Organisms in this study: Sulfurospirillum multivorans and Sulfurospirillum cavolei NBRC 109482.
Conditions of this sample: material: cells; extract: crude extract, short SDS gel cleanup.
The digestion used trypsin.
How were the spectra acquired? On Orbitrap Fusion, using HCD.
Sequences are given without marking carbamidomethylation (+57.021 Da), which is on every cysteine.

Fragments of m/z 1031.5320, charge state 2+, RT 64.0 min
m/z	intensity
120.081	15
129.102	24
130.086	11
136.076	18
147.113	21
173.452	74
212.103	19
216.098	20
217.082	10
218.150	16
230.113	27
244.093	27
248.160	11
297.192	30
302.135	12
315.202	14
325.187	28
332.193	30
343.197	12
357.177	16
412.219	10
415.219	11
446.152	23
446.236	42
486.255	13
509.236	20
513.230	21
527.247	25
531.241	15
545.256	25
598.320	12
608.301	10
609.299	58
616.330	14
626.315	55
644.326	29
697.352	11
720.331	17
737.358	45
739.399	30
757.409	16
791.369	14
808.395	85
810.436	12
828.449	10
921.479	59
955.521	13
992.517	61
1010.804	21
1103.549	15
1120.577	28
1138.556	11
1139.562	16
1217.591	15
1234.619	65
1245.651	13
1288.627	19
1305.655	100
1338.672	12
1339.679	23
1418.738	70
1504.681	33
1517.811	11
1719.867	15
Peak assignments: 1305.655 is y12+ | 808.395 is y7+ | 1418.738 is y13+ | 1234.619 is y11+ | 992.517 is y9+ | 921.479 is y8+ | 609.299 is y5+ | 626.315 is b7-H2O+ | 737.358 is y6+ | 446.236 is y4+ | 332.193 is y3+ | 739.399 is b8-H2O+ | 644.326 is b7+ | 1120.577 is y10+ | 325.187 is b4-H2O+ | 230.113 is b3+ | 545.256 is b6+ | 527.247 is b6-H2O+ | 129.102 is y1-H2O+ | 147.113 is y1+ | 212.103 is b3-H2O+ | 1288.627 is y12-NH3+ | 136.076 is imm. Y | 720.331 is y6-NH3+ | 218.150 is y2+ | 757.409 is b8+ | 1103.549 is y10-NH3+ | 1719.867 is y16+ | 1217.591 is y11-NH3+ | 791.369 is y7-NH3+ | 616.330 is a7+ | 315.202 is a4+ | 343.197 is b4+ | 810.436 is b9-H2O+ | 302.135 is internal-SDV | 1517.811 is y14+ | 415.219 is internal-ISDV | 130.086 is y1-NH3+ | 828.449 is b9+ | 412.219 is b5-H2O+
Top hit: AGTISDVLANQALAQYNNAK, probability 99%
Formula: C88H144N26O31; Calculated mass: 2061.0491 Da; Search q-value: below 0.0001; From protein: RND efflux system, outer membrane lipoprotein CmeC (SMUL_0826, A0AA86AKV1); Protein's organism: Sulfurospirillum multivorans; Observed mass: 2061.049 Da; Order taken from the database: A1-T3, S5-D6